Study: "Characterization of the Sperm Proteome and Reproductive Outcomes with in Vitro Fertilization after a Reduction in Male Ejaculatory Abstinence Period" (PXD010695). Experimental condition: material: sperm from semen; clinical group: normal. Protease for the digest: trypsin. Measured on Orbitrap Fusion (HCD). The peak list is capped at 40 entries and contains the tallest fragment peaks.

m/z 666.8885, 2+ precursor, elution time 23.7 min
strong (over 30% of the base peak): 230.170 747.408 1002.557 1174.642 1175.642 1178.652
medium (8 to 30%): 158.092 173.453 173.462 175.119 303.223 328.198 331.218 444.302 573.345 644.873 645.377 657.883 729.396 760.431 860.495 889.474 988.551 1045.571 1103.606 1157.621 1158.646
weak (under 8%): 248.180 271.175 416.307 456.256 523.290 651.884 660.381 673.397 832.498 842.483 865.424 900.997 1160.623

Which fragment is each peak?
y9+ (1002.557), tag ion (230.170), b5+ (747.408), y1+ (175.119), p-H2O++ (657.883), b8+ (1045.571), y7+ (760.431), b1+ (331.218), b7+ (988.551), b3+ (573.345), b6+ (860.495), y8+ (889.474), b9+ (1158.646), y1-NH3+ (158.092), b2+ (444.302), y3-NH3+ (328.198), a1+ (303.223), b5-H2O+ (729.396), b4+ (660.381), b6-H2O+ (842.483), y2-NH3+ (271.175), a6+ (832.498), y6+ (673.397), y4-NH3+ (456.256), a2+ (416.307)

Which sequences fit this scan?
[TMT6plex]-TLESSIQGLR
Estimated probability: 99%

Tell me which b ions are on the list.
b1, b2, b3, b4, b5, b6, b7, b8 and b9.

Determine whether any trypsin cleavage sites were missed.
Count: 0.

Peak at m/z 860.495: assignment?
The identity of the m/z 860.495 peak is b6+: the first 6 residues (TLESSI), charge 1+.

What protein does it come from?
Actin-related protein 2/3 complex subunit 1A (ARPC1A, Q92747), residues 359 to 368.